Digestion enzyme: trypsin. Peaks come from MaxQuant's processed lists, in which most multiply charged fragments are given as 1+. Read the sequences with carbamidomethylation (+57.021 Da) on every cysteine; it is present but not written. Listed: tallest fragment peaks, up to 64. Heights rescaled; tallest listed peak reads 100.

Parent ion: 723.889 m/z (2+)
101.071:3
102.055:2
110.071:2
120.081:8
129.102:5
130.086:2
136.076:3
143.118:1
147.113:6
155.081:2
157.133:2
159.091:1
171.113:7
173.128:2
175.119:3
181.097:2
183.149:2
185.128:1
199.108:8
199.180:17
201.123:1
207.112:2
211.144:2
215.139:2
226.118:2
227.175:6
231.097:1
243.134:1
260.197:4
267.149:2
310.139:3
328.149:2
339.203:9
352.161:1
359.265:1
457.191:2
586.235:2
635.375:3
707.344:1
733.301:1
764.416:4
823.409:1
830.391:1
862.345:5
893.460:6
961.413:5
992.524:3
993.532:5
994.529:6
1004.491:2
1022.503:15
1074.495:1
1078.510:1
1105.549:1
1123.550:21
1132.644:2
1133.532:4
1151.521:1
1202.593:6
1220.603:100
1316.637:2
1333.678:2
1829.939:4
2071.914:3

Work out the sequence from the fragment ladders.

Precursor m/z 723.889 at 2+ works out to 1445.763 Da neutral mass.

In the y series, reading runs from the C-terminus and begins at water plus a proton (19.018):
y1 147.113: +128.095 = K
y2 260.197: +113.084 = L/I
y3 359.265: +99.068 = V
y5 635.375: +276.110 = a mass that would fit E + F
y6 764.416: +129.041 = E
y7 893.460: +129.044 = E
y8 1022.503: +129.043 = E
y9 1123.550: +101.047 = T
y10 1220.603: +97.053 = P
y11 1333.678: +113.075 = L/I
From the last y ion up to MH+: 113.09 = L/I

Together the steps give LLPTEEE<276.110>VLK, with each open stretch written as its mass. L = Leu or Ile.

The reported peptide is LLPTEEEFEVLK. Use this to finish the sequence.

FE accounts for the 276.110 gap (calc. 276.111).
Whole peptide: calculated 1445.765 Da, measured 1445.763.

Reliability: 99%
Peaks accounted for: immonium E (102.055), immonium F (120.081), y1-H2O (129.102), y1-NH3 (130.086), y1 (147.113), int PT-CO (171.113), int PT-H2O (181.097), int LP-CO (183.149), int PT (199.108), a2 (199.180), int LP (211.144), b2 (227.175), int TE (231.097), y2 (260.197), int PTE-H2O (310.139), int PTE (328.149), y3 (359.265), int PTEE (457.191), int PTEEE (586.235), y5 (635.375), int PTEEEF (733.301), y6 (764.416), y7 (893.460), y8-H2O (1004.491), y8 (1022.503), y9-H2O (1105.549), y9 (1123.550), y10-H2O (1202.593), y10 (1220.603), y11 (1333.678)